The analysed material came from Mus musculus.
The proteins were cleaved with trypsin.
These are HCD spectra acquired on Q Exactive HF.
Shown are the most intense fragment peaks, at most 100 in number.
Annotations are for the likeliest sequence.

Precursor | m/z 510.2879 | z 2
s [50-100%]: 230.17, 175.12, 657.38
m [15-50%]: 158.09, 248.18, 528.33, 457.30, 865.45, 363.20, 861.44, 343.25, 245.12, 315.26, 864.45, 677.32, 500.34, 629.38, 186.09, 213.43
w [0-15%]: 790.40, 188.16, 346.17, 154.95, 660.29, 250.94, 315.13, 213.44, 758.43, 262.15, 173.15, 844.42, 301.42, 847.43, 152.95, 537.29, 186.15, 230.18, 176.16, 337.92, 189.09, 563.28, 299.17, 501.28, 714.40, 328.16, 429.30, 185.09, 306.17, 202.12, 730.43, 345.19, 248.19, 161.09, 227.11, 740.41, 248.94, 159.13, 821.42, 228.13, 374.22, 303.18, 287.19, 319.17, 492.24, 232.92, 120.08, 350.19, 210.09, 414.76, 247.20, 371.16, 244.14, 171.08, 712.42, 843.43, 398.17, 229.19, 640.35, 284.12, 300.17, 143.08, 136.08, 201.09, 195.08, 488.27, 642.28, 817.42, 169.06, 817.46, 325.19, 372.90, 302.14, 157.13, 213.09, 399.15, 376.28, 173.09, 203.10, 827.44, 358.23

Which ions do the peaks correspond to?
158.09 y1-NH3, 161.09 internal TS-CO, 171.08 internal TS-H2O, 173.09 internal AE-CO, 175.12 y1, 186.09 internal NA, 189.09 internal TS, 201.09 internal AE, 230.17 whole tag, 244.14 y2-H2O, 245.12 y2-NH3, 262.15 y2, 284.12 internal AET-H2O, 302.14 internal AET, 315.13 internal NAE, 315.26 a1, 343.25 b1, 345.19 y3-H2O, 346.17 y3-NH3, 363.20 y3, 429.30 a2, 457.30 b2, 492.24 y4, 500.34 a3, 501.28 prec-H2O 2+, 528.33 b3, 563.28 y5, 629.38 a4, 640.35 b4-NH3, 657.38 b4, 660.29 y6-NH3, 677.32 y6, 730.43 a5, 740.41 b5-H2O, 758.43 b5, 827.44 b6-H2O

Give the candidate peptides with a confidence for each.
[+229.1629]-LNAETSR, probability 99%

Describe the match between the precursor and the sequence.
m/z (calc) = 510.2878; error = +0.2 ppm.

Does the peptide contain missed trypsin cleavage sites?
Missed cleavages: none.

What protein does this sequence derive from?
E3 ubiquitin-protein ligase DZIP3 (Dzip3, Q7TPV2), residues 854 to 860.

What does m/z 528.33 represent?
m/z 528.33 represents b3, namely the first 3 residues (LNA), charge 1+.